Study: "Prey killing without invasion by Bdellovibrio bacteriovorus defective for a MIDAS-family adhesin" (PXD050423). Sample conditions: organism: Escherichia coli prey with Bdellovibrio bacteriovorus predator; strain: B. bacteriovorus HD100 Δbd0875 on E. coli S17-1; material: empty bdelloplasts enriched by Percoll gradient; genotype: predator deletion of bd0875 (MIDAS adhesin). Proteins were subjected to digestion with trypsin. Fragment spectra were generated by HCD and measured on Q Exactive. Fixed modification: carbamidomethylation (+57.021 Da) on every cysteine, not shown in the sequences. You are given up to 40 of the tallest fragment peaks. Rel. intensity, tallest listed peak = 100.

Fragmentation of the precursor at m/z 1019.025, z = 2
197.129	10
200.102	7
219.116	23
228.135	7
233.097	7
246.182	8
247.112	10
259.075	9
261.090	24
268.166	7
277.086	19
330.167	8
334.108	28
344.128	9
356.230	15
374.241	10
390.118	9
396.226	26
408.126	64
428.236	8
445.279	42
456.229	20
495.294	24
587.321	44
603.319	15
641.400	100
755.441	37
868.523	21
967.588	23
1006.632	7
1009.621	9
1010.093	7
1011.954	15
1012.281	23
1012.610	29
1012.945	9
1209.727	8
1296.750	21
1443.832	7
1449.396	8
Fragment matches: 246.182 = y2, 374.241 = y3, 445.279 = y4, 641.400 = y6, 755.441 = y7, 868.523 = y8, 967.588 = y9, 1209.727 = y11, 1296.750 = y12, 1443.832 = y13, 277.086 = b2, 408.126 = b3, 356.230 = y3-H2O, 259.075 = b2-H2O, 344.128 = b3-CH4SO, 390.118 = b3-H2O, 197.129 = int PV, 200.102 = int AQ, 228.135 = int LN, 233.097 = int EM-CO, 261.090 = int EM, 268.166 = int PVA, 330.167 = int SEL, 396.226 = int PVAQ, 495.294 = int PVAQV
Top hit: M(+15.99)EMVSFSELVLNPVAQVK 70%; else MEM(+15.99)VSFSELVLNPVAQVK 25%
Too few site-determining ions to place the modification firmly.